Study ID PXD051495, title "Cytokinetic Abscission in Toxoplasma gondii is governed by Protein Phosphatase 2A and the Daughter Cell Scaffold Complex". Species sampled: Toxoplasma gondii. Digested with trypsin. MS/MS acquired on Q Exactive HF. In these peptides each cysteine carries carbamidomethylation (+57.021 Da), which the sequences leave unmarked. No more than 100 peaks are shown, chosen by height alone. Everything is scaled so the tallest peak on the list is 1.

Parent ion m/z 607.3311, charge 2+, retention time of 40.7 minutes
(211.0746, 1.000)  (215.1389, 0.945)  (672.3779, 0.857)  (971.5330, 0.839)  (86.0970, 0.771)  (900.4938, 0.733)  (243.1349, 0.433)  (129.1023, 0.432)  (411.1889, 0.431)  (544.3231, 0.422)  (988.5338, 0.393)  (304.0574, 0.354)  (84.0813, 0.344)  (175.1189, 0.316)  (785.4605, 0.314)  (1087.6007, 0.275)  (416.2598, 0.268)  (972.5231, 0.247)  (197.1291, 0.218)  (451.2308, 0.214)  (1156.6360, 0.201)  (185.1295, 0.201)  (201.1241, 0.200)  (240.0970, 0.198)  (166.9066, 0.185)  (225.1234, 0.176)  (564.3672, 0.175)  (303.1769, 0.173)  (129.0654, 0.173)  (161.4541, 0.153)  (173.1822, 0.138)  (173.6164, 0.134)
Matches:
  ELADIQQLQR - near certain, 99%
Mods: none
Matched intensity: 58%
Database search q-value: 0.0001
Protein match: Ubiquitin-conjugating enzyme subfamily protein (TGME49_235450, S8ETI6)
Position in protein: 19-28
Observed mass: 1212.648 Da
Order not fixed by the main ion series: E1-L2
Assignments:
ion	m/z
Imm-L/I	86.0970
y1	175.1189
LA internal	185.1295
a2	215.1389
b2-H2O	225.1234
b2	243.1349
y2	303.1769
b4-H2O	411.1889
y3	416.2598
y4	544.3231
y5	672.3779
y6	785.4605
y7	900.4938
y8	971.5330